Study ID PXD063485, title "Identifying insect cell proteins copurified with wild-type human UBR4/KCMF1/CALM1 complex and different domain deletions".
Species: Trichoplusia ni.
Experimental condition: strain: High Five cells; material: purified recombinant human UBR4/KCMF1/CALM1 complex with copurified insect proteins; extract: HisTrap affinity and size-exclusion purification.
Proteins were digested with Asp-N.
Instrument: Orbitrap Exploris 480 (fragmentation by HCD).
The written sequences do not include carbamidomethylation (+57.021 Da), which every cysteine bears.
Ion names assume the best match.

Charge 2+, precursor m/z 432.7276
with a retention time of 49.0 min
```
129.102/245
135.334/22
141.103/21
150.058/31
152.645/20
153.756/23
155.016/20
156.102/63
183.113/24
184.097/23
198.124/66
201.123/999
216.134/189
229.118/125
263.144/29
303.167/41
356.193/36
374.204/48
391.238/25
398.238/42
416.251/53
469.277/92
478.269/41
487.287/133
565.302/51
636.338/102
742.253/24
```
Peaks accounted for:
  150.06 y1 +M
  263.14 y2 +I
  391.24 y3 +K
  478.27 y4 +S
  565.30 y5 +S
  636.34 y6 +A
  229.12 b2 +DI
  201.12 a2
  198.12 int. SK-H2O
  216.13 int. SK
  303.17 int. SSK
  374.20 int. ASSK
  416.25 int. SSKI
Peptide: DIASSKIM
Confidence in the match: very high
PTMs: none
Elemental formula: C36H65N9O13S
Monoisotopic mass: 863.4423 Da
Error: -1.9 ppm
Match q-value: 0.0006
From protein: 40S ribosomal protein S4 (LOC113495374, A0A7E5VNH5)
Location: 163-170
Species: Trichoplusia ni